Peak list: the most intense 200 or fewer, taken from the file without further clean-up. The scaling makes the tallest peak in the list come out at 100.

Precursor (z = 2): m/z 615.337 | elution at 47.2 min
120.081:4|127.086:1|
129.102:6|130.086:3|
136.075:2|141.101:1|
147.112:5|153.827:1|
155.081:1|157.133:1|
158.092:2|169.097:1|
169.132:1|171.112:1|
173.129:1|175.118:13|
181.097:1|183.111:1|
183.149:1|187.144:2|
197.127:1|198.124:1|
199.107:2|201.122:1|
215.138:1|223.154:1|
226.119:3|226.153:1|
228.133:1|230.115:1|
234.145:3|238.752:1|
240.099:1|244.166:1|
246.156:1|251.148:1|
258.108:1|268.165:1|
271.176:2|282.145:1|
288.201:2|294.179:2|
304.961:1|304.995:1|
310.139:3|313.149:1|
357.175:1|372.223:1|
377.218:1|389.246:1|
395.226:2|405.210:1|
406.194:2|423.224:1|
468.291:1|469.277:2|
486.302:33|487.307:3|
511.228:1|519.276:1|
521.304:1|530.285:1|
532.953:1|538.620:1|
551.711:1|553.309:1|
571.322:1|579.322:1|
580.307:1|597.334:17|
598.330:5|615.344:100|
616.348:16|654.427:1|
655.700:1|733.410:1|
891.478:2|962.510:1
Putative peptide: LGPAGTTILGN[Deamidated]SK
Est. probability: 85%
Other candidates: none of these - 15%
Calculated monoisotopic mass: 1228.6663 Da
Species: Mus musculus
Assigned peaks: y1-H2O = 129.10 | y1-NH3 = 130.09 | y1 = 147.11 | b2 = 171.11 | y2 = 234.15 | b3 = 268.17 | y4 = 406.19 | y5 = 519.28 | y11++ = 530.29 | b7-H2O = 580.31 | y7 = 733.41 | y9 = 891.48 | y10 = 962.51

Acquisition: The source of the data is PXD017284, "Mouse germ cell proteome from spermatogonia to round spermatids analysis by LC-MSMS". The sample analysed here came from Mus musculus. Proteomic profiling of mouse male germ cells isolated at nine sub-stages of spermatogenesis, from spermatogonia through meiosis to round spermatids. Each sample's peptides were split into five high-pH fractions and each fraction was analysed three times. Recorded for this sample: material: male germ cells; fraction: fraction 3. Protein digestion was performed with trypsin. MS2 spectra: HCD, acquired on Q Exactive HF.